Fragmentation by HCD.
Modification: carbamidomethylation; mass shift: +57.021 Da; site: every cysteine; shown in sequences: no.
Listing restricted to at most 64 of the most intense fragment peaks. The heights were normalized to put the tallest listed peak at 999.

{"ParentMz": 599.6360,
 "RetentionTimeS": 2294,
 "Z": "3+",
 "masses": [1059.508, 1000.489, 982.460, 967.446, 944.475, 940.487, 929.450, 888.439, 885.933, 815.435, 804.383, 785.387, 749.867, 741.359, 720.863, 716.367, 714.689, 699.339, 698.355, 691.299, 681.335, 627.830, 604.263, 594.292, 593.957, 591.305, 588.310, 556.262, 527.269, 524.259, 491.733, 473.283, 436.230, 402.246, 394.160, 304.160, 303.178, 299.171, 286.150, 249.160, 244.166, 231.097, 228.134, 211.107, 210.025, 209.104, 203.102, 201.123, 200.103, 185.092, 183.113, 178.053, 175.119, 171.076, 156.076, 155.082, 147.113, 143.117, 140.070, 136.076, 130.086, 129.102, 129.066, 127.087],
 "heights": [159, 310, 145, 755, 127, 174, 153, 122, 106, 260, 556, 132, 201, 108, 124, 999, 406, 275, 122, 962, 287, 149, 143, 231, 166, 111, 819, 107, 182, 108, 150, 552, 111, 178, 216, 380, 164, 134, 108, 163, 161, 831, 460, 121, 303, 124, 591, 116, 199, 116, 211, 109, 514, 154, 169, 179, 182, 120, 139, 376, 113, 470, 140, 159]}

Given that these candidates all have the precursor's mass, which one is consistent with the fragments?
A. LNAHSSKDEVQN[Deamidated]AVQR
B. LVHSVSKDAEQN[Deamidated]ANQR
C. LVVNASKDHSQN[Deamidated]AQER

A: LNAHSSKDEVQN[Deamidated]AVQR. How many b and y ions match? 17 for A, 2 for B and 2 for C.

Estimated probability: 0.99
Peaks accounted for: [(175.119, "y(1)"), (303.178, "y(2)"), (402.246, "y(3)"), (473.283, "y(4)"), (588.310, "y(5)"), (716.367, "y(6)"), (815.435, "y(7)"), (944.475, "y(8)"), (1059.508, "y(9)"), (681.335, "y(12)(2+)"), (749.867, "y(13)(2+)"), (785.387, "y(14)(2+)"), (228.134, "b(2)"), (299.171, "b(3)"), (436.230, "b(4)"), (982.460, "b(9)"), (491.733, "b(9)(2+)"), (286.150, "y(2)-NH3"), (699.339, "y(6)-NH3"), (741.359, "y(13)-NH3(2+)"), (211.107, "b(2)-NH3"), (593.957, "parent-NH3(3+)"), (594.292, "parent-NH3(3+) M+1")]